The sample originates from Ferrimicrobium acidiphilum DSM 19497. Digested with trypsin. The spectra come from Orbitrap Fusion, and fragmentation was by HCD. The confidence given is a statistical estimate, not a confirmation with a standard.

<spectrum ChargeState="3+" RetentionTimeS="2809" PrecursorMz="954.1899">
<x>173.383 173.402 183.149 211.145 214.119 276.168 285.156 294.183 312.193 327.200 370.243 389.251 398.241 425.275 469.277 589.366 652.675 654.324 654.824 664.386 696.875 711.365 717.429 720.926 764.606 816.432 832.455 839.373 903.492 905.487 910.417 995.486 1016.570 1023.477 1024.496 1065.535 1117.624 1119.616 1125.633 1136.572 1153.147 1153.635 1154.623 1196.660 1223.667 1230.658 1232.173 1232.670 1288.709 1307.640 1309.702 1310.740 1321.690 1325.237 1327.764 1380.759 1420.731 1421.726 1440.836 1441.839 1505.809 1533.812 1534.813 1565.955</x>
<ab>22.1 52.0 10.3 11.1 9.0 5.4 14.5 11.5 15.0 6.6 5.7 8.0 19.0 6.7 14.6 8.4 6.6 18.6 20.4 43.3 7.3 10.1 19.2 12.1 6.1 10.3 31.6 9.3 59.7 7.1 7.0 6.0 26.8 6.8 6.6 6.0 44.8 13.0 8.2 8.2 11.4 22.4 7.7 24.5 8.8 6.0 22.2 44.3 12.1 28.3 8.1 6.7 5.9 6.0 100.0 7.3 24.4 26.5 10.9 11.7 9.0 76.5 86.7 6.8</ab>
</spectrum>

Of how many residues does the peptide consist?
It contains 27 residues.

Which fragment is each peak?
y2 +TR (276.168); y3 +L (389.251); y5 +TV (589.366); y6 +Q (717.429); y7 +D (832.455); y8 +A (903.492); y9 +L (1016.570); y10 +T (1117.624); y12 +PI (1327.764); y12^2 (664.386); y13 +L (1440.836); y13^2 (720.926); y20^2 (1153.147); y21^2 +S (1196.660); y22^2 +A (1232.173); y23^2 +L (1288.709); b3 +AAA (214.119); b4 +A (285.156); b5 +L (398.241); b6 +A (469.277); b13 (1307.640); b13^2 (654.324); b14 +I (1420.731); b15 +L (1533.812); y12-NH3 (1310.740); y22-NH3^2 (1223.667); a5 (370.243); a15 (1505.809); internal LP-CO (183.149); internal LP (211.145); internal PIT-H2O (294.183); internal PIT (312.193); internal LPIT (425.275); b13^2 isotope (654.824); y22^2 isotope (1232.670); b14 isotope (1421.726); y13 isotope (1441.839); b15 isotope (1534.813)

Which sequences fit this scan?
AAAALASGFFDREILPITLADQTVLTR
Estimated confidence: very high

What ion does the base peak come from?
m/z 1327.764 is due to y12, that is, the last 12 residues (PITLADQTVLTR), charge 1+.

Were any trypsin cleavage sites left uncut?
1 found, after R12.

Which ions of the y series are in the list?
y2, y3, y5, y6, y7, y8, y9, y10, y12, y13, y20, y21, y22 and y23.

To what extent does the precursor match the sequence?
We calculate m/z 954.1904, so the error is -0.5 ppm.